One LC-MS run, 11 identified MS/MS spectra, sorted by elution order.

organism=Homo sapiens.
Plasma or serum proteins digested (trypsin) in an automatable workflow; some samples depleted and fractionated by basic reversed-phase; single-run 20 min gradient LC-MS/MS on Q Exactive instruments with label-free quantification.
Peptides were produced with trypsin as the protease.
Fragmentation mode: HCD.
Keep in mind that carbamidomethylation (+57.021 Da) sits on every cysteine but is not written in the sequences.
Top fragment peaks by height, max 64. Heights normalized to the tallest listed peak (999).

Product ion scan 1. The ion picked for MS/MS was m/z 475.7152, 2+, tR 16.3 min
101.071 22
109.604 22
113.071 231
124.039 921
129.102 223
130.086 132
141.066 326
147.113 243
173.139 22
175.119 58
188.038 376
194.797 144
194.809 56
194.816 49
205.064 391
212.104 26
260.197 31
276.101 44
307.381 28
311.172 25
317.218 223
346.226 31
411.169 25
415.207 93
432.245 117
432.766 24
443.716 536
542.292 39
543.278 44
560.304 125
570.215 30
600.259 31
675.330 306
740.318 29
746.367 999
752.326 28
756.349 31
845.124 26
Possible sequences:
* GM(ox)ADQDGLK, 99%
Labelled peaks: y1 at 147.113, y2 at 260.197, y3 at 317.218, y4 at 432.245, y5 at 560.304, y6 at 675.330, y7 at 746.367, b2 at 205.064, b3 at 276.101, y1-H2O at 129.102, y1-NH3 at 130.086, y5-H2O at 542.292, y5-NH3 at 543.278, b2-CH4SO at 141.066, b3-CH4SO at 212.104, b6-CH4SO at 570.215, b8-CH4SO at 740.318, parent-CH4SO^2 at 443.716, Imm-Q at 101.071

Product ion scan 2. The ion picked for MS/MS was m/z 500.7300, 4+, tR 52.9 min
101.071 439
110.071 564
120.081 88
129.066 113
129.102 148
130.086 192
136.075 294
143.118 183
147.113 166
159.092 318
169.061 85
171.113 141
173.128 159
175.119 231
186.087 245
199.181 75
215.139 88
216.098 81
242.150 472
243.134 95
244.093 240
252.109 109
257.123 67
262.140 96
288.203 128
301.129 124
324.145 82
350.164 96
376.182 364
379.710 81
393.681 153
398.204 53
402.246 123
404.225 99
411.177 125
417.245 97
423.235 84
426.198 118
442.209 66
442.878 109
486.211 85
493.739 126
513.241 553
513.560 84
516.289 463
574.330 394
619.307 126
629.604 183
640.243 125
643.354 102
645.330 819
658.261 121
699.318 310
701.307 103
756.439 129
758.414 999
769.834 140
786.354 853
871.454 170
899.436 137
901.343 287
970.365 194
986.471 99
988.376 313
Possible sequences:
* LGQYHGDAGDSLSWHNDK, 90%
Labelled peaks: y1 at 147.113, y2 at 262.140, y3 at 376.182, y4 at 513.241, y4^2 at 257.123, y5 at 699.318, y5^2 at 350.164, y6 at 786.354, y6^2 at 393.681, y7 at 899.436, y8 at 986.471, y8^2 at 493.739, y13^2 at 701.307, y14^2 at 769.834, y14^3 at 513.560, y17^3 at 629.604, b2 at 171.113, y1-H2O at 129.102, y1-NH3 at 130.086, a2 at 143.118, int GDA at 244.093, int SWH at 411.177, int GQYH at 486.211, Imm-Q at 101.071, Imm-H at 110.071, Imm-Y at 136.075, Imm-W at 159.092
Probably co-isolated: AGILENGAVR [z=2] - b2 at 129.066, y1 at 175.119, b3 at 242.150, y4 at 402.246, y5 at 516.289, y6 at 645.330, y7 at 758.414

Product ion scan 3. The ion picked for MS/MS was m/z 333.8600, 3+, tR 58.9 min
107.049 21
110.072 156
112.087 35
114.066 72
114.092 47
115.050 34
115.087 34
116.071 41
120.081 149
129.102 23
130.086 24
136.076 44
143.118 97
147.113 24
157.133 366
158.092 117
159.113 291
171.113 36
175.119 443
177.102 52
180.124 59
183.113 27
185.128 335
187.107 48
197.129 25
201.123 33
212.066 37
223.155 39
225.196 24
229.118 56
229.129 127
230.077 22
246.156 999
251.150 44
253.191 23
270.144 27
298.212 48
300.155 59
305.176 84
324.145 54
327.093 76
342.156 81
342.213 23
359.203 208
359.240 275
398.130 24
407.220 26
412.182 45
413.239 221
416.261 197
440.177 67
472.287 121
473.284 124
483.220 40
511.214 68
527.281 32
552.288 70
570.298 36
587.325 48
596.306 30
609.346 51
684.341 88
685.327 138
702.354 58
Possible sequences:
* LALDNGGLAR, 90%
Labelled peaks: y1 at 175.119, y2 at 246.156, y3 at 359.240, y3^2 at 180.124, y4 at 416.261, y5 at 473.284, y6 at 587.325, y7 at 702.354, b2 at 185.128, b3 at 298.212, b4 at 413.239, b5 at 527.281, y1-NH3 at 158.092, y2-NH3 at 229.129, y3-NH3 at 342.213, y6-NH3 at 570.298, y7-H2O at 684.341, y7-NH3 at 685.327, a2 at 157.133, int GG at 115.050, int GL-CO at 143.118, int GL at 171.113, int LD-CO at 201.123, int LD at 229.118, int DN at 230.077, int ALD at 300.155, Imm-R-NH3 at 112.087

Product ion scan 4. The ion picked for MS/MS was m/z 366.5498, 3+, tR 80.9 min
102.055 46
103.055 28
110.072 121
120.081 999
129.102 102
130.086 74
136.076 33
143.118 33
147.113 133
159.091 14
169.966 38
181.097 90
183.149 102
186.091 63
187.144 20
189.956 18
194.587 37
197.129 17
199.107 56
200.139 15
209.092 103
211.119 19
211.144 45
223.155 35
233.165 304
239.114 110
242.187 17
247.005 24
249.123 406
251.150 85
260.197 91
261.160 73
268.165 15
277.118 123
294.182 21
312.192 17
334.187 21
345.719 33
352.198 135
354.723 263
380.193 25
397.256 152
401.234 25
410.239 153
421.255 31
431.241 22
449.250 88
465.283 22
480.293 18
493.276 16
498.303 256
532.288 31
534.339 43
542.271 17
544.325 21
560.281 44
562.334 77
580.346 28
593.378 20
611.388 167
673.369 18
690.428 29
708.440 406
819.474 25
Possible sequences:
* LFQ(deam)PLTHLK, 98%
Labelled peaks: y1 at 147.113, y2 at 260.197, y3 at 397.256, y4 at 498.303, y5 at 611.388, y6 at 708.440, y6^2 at 354.723, b2 at 261.160, y1-H2O at 129.102, y1-NH3 at 130.086, y2-H2O at 242.187, y4-H2O at 480.293, y5-H2O at 593.378, y6-H2O at 690.428, y6-H2O^2 at 345.719, y7-H2O at 819.474, y7-H2O^2 at 410.239, a2 at 233.165, int PL-CO at 183.149, int TH-CO at 211.119, int PL at 211.144, int HL-CO at 223.155, int TH at 239.114, int FQ(deam)-CO at 249.123, int HL at 251.150, int FQ(deam) at 277.118, int PLT-H2O at 294.182, int PLT at 312.192, int LTH-H2O at 334.187, int LTH at 352.198, int PLTH at 449.250, int LTHL at 465.283, int PLTHL at 562.334, Imm-H at 110.072, Imm-F at 120.081

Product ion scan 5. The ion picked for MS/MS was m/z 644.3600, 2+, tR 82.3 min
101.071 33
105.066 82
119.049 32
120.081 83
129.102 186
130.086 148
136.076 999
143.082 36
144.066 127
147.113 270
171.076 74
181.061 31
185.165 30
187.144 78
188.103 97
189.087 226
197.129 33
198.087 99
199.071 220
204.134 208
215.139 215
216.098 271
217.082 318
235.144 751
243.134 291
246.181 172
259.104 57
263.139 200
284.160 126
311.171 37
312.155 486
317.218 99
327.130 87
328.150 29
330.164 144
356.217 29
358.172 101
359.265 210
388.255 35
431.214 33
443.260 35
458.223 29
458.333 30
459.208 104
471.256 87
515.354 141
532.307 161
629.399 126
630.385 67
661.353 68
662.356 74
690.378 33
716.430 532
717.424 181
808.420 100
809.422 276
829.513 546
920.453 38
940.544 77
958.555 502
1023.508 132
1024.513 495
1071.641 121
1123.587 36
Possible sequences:
* N(deam)TLELSNGVIVK, 99%
Labelled peaks: y1 at 147.113, y2 at 246.181, y3 at 359.265, y4 at 458.333, y5 at 515.354, y6 at 629.399, y7 at 716.430, y8 at 829.513, y9 at 958.555, y10 at 1071.641, b2 at 217.082, b3 at 330.164, b4 at 459.208, y1-H2O at 129.102, y1-NH3 at 130.086, y9-H2O at 940.544, b2-H2O at 199.071, b3-H2O at 312.155, a2 at 189.087, a4 at 431.214, int TL-CO at 187.144, int TL-H2O at 197.129, int TL at 215.139, int LE at 243.134, int SNG at 259.104, int LEL at 356.217, int SNGV at 358.172

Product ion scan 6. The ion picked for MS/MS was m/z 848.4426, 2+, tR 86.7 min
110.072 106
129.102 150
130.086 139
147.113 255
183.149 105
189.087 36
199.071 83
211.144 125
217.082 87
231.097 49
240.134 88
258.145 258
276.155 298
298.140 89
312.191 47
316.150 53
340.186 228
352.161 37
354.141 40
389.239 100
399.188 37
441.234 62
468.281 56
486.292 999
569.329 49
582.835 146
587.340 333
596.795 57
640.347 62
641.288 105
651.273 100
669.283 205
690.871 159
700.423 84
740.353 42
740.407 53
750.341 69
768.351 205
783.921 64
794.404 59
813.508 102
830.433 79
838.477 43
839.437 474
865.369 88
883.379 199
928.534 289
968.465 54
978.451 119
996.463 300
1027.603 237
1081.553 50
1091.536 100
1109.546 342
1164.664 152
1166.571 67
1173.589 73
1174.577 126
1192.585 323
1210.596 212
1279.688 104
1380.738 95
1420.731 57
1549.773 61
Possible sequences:
* ESVTDHVN(deam)LITPLEK, 99%
Labelled peaks: y1 at 147.113, y2 at 276.155, y3 at 389.239, y4 at 486.292, y5 at 587.340, y6 at 700.423, y7 at 813.508, y8 at 928.534, y9 at 1027.603, y10 at 1164.664, y10^2 at 582.835, y11 at 1279.688, y11^2 at 640.347, y12 at 1380.738, y12^2 at 690.871, y13^2 at 740.407, y14^2 at 783.921, b2 at 217.082, b3 at 316.150, b6 at 669.283, b7 at 768.351, b8 at 883.379, b9 at 996.463, b10 at 1109.546, b11 at 1210.596, b13 at 1420.731, b14 at 1549.773, y1-H2O at 129.102, y1-NH3 at 130.086, y2-H2O at 258.145, y4-H2O at 468.281, y5-H2O at 569.329, b2-H2O at 199.071, b3-H2O at 298.140, b4-H2O at 399.188, b6-H2O at 651.273, b7-H2O at 750.341, b8-H2O at 865.369, b9-H2O at 978.451, b10-H2O at 1091.536, b11-H2O at 1192.585, b11-H2O^2 at 596.795, a2 at 189.087, a6 at 641.288, a7 at 740.353, a9 at 968.465, a10 at 1081.553, parent-H2O^2 at 839.437, int PL-CO at 183.149, int PL at 211.144, int ITP at 312.191, int PLE at 340.186, int DHV at 352.161, int TDH at 354.141, int TPLE at 441.234, Imm-H at 110.072

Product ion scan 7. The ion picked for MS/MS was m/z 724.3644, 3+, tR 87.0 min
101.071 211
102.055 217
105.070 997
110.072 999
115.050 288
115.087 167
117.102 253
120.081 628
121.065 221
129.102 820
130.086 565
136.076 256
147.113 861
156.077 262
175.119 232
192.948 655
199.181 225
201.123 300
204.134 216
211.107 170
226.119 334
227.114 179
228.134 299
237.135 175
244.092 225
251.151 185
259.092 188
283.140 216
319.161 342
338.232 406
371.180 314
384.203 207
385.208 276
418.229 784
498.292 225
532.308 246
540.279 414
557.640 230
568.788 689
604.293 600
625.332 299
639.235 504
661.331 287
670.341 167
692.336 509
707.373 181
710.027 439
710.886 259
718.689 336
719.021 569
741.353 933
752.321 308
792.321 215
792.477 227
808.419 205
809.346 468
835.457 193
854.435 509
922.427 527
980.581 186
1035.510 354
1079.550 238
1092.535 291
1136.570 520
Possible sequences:
* (carb)-AEEEHLGILGPQLHADVGDK, 99%
Labelled peaks: y1 at 147.113, y3 at 319.161, y4 at 418.229, y6 at 604.293, y7 at 741.353, y7^2 at 371.180, y8 at 854.435, y10 at 1079.550, y10^2 at 540.279, y11 at 1136.570, y11^2 at 568.788, y12^2 at 625.332, y16^2 at 835.457, b1 at 115.050, b2 at 244.092, b5 at 639.235, b6 at 752.321, b7 at 809.346, b8 at 922.427, b9 at 1035.510, b10 at 1092.535, y1-H2O at 129.102, y1-NH3 at 130.086, parent-NH3^3 at 718.689, int PQ at 226.119, int HL at 251.151, int EE at 259.092, int GPQ at 283.140, Imm-Q at 101.071, Imm-E at 102.055, Imm-H at 110.072, parent-NH3^3 13C at 719.021

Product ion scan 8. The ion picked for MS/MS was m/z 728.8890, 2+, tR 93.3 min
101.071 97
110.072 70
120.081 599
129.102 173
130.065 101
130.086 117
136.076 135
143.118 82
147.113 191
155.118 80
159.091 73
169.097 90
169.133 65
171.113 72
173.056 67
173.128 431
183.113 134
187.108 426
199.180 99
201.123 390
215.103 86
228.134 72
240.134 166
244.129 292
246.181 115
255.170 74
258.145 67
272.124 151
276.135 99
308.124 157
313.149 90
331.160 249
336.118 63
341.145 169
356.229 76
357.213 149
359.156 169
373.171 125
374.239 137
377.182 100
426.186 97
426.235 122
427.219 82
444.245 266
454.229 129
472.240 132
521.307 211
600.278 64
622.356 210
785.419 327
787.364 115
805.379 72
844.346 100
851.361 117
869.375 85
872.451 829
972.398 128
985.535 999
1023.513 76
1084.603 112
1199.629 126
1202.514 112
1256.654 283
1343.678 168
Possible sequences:
* LSGN(deam)VLSYTFQVK, 99%
Labelled peaks: y1 at 147.113, y2 at 246.181, y3 at 374.239, y4 at 521.307, y5 at 622.356, y6 at 785.419, y7 at 872.451, y8 at 985.535, y9 at 1084.603, y10 at 1199.629, y11 at 1256.654, y12 at 1343.678, b2 at 201.123, b3 at 258.145, b4 at 373.171, b5 at 472.240, y1-H2O at 129.102, y1-NH3 at 130.086, y3-H2O at 356.229, y3-NH3 at 357.213, b2-H2O at 183.113, b3-H2O at 240.134, b5-H2O at 454.229, a2 at 173.128, a5 at 444.245, int GN(deam) at 173.056, int N(deam)V-CO at 187.108, int N(deam)V at 215.103, int QV at 228.134, int GN(deam)V at 272.124, int FQ at 276.135, int SGN(deam)V at 359.156, int TFQ at 377.182, Imm-Q at 101.071, Imm-F at 120.081, Imm-Y at 136.076

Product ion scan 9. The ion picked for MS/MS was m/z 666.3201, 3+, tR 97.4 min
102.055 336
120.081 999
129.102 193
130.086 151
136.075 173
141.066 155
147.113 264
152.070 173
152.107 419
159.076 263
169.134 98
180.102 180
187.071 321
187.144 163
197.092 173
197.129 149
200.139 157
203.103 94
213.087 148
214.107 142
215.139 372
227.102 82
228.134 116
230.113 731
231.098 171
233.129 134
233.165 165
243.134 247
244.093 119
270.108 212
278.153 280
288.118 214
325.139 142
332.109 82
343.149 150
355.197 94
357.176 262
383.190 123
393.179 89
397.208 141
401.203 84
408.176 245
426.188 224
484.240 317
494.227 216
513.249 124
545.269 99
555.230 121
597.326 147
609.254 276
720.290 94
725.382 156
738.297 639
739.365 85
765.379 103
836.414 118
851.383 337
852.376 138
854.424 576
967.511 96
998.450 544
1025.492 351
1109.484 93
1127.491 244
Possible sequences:
* GETILENIEFLEDTDMK, 99%
Labelled peaks: y1 at 147.113, y2 at 278.153, y3 at 393.179, y3^2 at 197.092, y4 at 494.227, y5 at 609.254, y6 at 738.297, y7 at 851.383, y8 at 998.450, y9 at 1127.491, b2 at 187.071, b3 at 288.118, b4 at 401.203, y1-H2O at 129.102, y1-NH3 at 130.086, y6-H2O at 720.290, y9-H2O at 1109.484, b3-H2O at 270.108, b4-H2O at 383.190, b7-H2O at 739.365, a2 at 159.076, int TI-CO at 187.144, int TI-H2O at 197.129, int NI-CO at 200.139, int ET-CO at 203.103, int ET-H2O at 213.087, int TI at 215.139, int NI at 228.134, int ET at 231.098, int LE at 243.134, int EN at 244.093, int DTD at 332.109, int LEN at 357.176, Imm-E at 102.055, Imm-F at 120.081

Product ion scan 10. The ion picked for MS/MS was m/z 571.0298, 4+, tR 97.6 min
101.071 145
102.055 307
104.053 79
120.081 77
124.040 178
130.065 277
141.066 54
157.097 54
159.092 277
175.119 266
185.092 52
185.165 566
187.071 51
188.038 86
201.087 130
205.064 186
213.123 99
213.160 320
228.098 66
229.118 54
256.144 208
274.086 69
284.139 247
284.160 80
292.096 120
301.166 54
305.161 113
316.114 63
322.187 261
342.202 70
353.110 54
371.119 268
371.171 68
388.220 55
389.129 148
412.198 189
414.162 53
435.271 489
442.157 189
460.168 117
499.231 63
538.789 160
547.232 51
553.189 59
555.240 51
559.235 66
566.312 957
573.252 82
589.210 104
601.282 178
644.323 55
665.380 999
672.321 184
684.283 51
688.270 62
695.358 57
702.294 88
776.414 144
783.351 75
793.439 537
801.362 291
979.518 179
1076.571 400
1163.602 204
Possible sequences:
* IVEGSDAEIGM(ox)SPWQVMLFR, 99%
Labelled peaks: y1 at 175.119, y2 at 322.187, y3 at 435.271, y4 at 566.312, y5 at 665.380, y6 at 793.439, y7 at 979.518, y8 at 1076.571, y8^2 at 538.789, y9 at 1163.602, b2 at 213.160, b3 at 342.202, b6 at 601.282, b7 at 672.321, b8 at 801.362, y2-NH3 at 305.161, y6-NH3 at 776.414, b8-H2O at 783.351, a2 at 185.165, a7 at 644.323, int SP-CO at 157.097, int SP at 185.092, int EG at 187.071, int AE at 201.087, int GM(ox) at 205.064, int VE at 229.118, int PW-CO at 256.144, int GM(ox)S-H2O at 274.086, int PW at 284.139, int GM(ox)S at 292.096, int DAE at 316.114, int SPW at 371.171, int EGSD at 389.129, int PWQ at 412.198, int SPWQ at 499.231, Imm-Q at 101.071, Imm-E at 102.055, Imm-M at 104.053, Imm-F at 120.081, Imm-W at 159.092

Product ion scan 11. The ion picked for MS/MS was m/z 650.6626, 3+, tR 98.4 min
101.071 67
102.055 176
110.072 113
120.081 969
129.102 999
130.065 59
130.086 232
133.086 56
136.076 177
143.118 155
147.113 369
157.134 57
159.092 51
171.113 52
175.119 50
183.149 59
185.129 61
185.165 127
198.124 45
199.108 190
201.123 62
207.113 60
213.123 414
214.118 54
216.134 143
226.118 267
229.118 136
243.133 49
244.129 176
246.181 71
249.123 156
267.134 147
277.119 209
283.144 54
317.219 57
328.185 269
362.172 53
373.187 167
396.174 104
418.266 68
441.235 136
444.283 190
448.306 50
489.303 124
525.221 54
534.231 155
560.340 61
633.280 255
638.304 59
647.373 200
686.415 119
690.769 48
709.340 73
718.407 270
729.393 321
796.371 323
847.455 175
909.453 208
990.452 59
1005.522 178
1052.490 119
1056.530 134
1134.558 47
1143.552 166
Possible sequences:
* (ac)-AVLDVFEEGTEASAATAVK, 99%
Labelled peaks: y1 at 147.113, y2 at 246.181, y3 at 317.219, y4 at 418.266, y5 at 489.303, y6 at 560.340, y7 at 647.373, y8 at 718.407, y9 at 847.455, y11 at 1005.522, y12 at 1134.558, b2 at 213.123, b4 at 441.235, y1-H2O at 129.102, y1-NH3 at 130.086, y4-NH3^2 at 201.123, a2 at 185.129, int AAT-H2O at 226.118, int AAT at 244.129, int VLD at 328.185, int DVF at 362.172, Imm-E at 102.055, Imm-F at 120.081